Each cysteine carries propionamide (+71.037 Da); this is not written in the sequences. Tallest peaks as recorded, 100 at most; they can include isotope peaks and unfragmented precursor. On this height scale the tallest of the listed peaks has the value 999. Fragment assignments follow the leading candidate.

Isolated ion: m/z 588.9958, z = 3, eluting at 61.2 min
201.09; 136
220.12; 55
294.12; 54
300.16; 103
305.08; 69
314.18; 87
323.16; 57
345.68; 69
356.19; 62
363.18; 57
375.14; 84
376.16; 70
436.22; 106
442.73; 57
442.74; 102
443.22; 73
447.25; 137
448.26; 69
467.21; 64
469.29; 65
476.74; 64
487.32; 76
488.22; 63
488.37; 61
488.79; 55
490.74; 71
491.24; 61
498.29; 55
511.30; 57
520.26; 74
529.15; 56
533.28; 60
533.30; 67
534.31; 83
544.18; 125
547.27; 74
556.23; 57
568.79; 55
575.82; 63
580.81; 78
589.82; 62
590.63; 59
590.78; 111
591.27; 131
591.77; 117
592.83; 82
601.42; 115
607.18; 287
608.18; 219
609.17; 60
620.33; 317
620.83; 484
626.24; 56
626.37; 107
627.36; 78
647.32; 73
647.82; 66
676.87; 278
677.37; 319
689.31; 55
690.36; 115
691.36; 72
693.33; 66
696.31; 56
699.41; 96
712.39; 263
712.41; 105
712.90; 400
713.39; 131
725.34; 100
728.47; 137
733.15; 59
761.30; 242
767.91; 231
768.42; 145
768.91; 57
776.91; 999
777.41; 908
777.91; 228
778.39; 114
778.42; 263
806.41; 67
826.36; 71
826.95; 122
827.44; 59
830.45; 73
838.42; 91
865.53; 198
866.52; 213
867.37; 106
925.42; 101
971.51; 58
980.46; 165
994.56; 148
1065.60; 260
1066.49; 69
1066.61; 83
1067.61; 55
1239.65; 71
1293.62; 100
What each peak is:
300.16: int VEA
356.19: int QIN
487.32: y4
488.79: y8-H2O++
533.30: y9++
620.33: y10++
620.83: y10++ M+1
676.87: y11++
677.37: y11++ M+1
712.39: y12++
712.90: y12++ M+1
713.39: y12++ M+2
728.47: y6
767.91: y13-H2O++
768.42: y13-H2O++ M+1
768.91: y13-H2O++ M+2
776.91: y13++
777.41: y13++ M+1
777.91: y13++ M+2
778.42: y13++ M+3
865.53: y7
994.56: y8
1065.60: y9
1066.61: y9 M+1
1067.61: y9 M+2
1239.65: y10
Assignment: LVEALCAEHQINLIK
Conf.: almost certain, 99%
Precursor mass error: +2.9 ppm
Intensity explained: 49%
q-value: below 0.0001
Source protein: Small ribosomal subunit protein eS12 (RPS12, P25398)
Position in protein: 64-78
Protein's organism: Homo sapiens
Precursor neutral mass: 1763.966 Da
Residues whose order the peaks leave open: L1-V2, Q10-I11, N12-K15

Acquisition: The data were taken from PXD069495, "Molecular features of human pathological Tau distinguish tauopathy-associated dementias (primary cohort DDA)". The sample comes from Homo sapiens. Sample conditions: material: cerebral cortex; clinical group: chronic traumatic encephalopathy; extract: sarkosyl-insoluble fraction. Digestion of the proteins employed trypsin. The mass spectrometer was timsTOF Pro.